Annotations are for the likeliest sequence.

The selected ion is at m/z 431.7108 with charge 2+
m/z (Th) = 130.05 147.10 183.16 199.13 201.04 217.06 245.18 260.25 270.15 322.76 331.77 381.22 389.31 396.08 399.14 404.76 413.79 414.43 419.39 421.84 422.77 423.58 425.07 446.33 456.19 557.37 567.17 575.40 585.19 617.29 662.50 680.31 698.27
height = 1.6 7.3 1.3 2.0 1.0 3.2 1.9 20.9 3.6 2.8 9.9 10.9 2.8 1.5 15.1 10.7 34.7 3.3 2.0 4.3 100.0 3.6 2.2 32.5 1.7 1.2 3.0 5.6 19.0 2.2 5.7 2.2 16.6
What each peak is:
| m/z | ion |
|---|---|
| 147.10 | y1 |
| 260.25 | y2 |
| 389.31 | y3 |
| 446.33 | y4 |
| 575.40 | y5 |
| 662.50 | y6 |
| 331.77 | y6^2 |
| 557.37 | y5-H2O |
| 322.76 | y6-H2O^2 |
| 183.16 | b2-H2O |
| 270.15 | b3-H2O |
| 399.14 | b4-H2O |
| 456.19 | b5-H2O |
| 585.19 | b6-H2O |
| 698.27 | b7-H2O |
| 422.77 | p-H2O^2 |
Putative IDs: {"EASEGELK": "99%"}
Monoisotopic mass: 861.4080 Da
Precursor error: -1.1 ppm
Intensity explained: 73%
Bonds covered: 6 of 7
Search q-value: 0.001
Source protein: Glyceraldehyde-3-phosphate dehydrogenase (gapA, A0A0N7IAN3)
Measured neutral mass: 861.407 Da

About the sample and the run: The sample was sourced from Bacteroides thetaiotaomicron. The sample: strain: 3731. Proteolysis was carried out with trypsin. Instrument of acquisition: LTQ Orbitrap Classic. Fragment masses are of low resolution, good to about 0.5 m/z.